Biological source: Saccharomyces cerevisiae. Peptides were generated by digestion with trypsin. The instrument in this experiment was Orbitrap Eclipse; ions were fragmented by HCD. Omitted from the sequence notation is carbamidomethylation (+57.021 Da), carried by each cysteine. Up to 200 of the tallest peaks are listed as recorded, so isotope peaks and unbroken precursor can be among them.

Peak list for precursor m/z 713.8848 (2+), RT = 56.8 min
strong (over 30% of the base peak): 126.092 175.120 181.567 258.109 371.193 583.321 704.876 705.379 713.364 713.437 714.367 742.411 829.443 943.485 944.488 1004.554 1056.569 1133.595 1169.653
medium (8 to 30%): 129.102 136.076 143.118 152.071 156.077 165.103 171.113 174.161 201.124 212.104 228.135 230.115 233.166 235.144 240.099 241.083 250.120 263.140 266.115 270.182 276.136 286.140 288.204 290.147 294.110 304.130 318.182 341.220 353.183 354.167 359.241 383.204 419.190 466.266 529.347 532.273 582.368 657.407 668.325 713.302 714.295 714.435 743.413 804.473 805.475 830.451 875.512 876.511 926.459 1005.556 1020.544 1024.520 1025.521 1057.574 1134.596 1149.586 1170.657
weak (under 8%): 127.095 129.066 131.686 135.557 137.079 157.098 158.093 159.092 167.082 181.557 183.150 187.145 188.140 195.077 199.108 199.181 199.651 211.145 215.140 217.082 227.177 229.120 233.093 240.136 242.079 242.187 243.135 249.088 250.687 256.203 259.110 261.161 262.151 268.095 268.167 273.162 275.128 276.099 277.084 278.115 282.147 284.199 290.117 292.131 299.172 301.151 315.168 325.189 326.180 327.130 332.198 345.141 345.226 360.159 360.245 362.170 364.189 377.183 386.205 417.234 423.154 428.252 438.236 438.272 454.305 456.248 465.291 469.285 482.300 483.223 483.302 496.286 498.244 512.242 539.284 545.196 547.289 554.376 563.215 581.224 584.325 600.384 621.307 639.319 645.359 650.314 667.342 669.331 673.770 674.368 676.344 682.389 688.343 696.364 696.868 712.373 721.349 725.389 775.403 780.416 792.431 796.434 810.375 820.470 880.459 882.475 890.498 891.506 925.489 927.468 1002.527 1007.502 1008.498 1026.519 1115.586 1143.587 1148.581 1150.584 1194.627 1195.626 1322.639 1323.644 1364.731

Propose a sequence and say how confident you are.
QELLNSPLIEDR
Assignment confidence: confident, 99%
Also possible: none close

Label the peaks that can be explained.
m/z 943.485: y8
m/z 742.411: y6
m/z 829.443: y7
m/z 704.876: precursor-H2O++
m/z 1056.569: y9
m/z 175.120: y1
m/z 705.379: precursor-H2O++ isotope
m/z 1169.653: y10
m/z 944.488: y8 isotope
m/z 258.109: b2
m/z 371.193: b3
m/z 1170.657: y10 isotope
m/z 926.459: y8-NH3
m/z 240.099: b2-H2O
m/z 1057.574: y9 isotope
m/z 353.183: b3-H2O
m/z 743.413: y6 isotope
m/z 354.167: b3-NH3
m/z 419.190: y3
m/z 830.451: y7 isotope
m/z 230.115: a2
m/z 241.083: b2-NH3
m/z 290.147: y2
m/z 532.273: y4
m/z 668.325: b6-NH3
m/z 341.220: internal-LLN
m/z 466.266: b4-H2O
m/z 927.468: y8-NH3 isotope
m/z 725.389: y6-NH3
m/z 259.110: b2 isotope
m/z 669.331: b6-NH3 isotope
m/z 315.168: internal-LNS
m/z 645.359: y5
m/z 428.252: internal-LLNS
m/z 667.342: b6-H2O
m/z 158.093: y1-NH3

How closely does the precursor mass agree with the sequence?
Theoretical m/z 713.8805; mass error +6.1 ppm.